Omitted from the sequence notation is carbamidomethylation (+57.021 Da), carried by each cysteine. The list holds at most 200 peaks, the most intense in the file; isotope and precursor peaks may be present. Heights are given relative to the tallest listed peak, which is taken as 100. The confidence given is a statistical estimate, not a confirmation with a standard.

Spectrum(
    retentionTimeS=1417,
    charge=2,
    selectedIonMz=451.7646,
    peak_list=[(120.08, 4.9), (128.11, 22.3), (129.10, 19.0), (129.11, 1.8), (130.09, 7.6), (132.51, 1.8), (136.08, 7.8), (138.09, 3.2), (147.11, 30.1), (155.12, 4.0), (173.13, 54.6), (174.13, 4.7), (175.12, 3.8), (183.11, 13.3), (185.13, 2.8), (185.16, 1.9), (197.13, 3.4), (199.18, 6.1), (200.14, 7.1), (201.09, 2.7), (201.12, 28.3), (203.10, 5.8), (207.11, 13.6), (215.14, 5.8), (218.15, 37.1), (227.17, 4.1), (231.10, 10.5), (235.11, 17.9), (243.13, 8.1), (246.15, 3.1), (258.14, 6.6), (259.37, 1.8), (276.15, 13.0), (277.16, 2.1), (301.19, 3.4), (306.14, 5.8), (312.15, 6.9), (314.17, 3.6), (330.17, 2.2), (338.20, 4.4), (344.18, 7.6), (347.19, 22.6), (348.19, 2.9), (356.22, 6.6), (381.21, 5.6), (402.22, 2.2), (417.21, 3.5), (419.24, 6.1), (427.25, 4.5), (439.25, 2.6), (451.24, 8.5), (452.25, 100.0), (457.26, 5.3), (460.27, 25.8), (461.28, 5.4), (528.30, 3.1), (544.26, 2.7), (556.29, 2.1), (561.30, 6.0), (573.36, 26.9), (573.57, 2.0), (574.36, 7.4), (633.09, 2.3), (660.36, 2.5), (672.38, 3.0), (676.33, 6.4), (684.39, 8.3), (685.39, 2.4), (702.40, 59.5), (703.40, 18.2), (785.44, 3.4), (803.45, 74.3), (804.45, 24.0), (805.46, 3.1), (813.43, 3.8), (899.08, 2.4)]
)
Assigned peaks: 147.11 y1, 276.15 y2, 347.19 y3, 460.27 y4, 573.36 y5, 702.40 y6, 803.45 y7, 402.22 y7^2, 201.12 b2, 129.10 y1-H2O, 130.09 y1-NH3, 258.14 y2-H2O, 684.39 y6-H2O, 785.44 y7-H2O, 183.11 b2-H2O, 312.15 b3-H2O, 173.13 a2, 185.13 internal LA, 199.18 internal IL-CO, 201.09 internal AE, 203.10 internal TE-CO, 215.14 internal EI-CO, 227.17 internal IL, 231.10 internal TE, 243.13 internal EI, 314.17 internal LAE, 344.18 internal TEI, 356.22 internal EIL, 427.25 internal EILA, 457.26 internal TEIL, 174.13 a2 13C, 277.16 y2 13C, 348.19 y3 13C, 461.28 y4 13C, 574.36 y5 13C, 685.39 y6-H2O 13C, 703.40 y6 13C, 804.45 y7 13C, 805.46 y7 13C2
Leading candidate: VTEILAEK
Confidence: 99%
Modified residues: none; Chemical formula: C40H71N9O14; Theoretical neutral mass: 901.5120 Da; Intensity explained: 63%; Backbone bonds with an ion: 7 of 7; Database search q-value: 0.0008; From protein: Ribosome biogenesis protein BRX1 homolog (K12H4.3, P34524); Position in protein: 297-304; Species: Caenorhabditis elegans; Precursor neutral mass: 901.515 Da

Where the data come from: The sample material stems from Caenorhabditis elegans. Recorded for this sample: material: embryos; treatment: heat stress (26 °C); extract: GFP-Trap immunoprecipitation. The peptides come from proteins digested with trypsin. Run on Orbitrap Exploris 480, fragmented with HCD.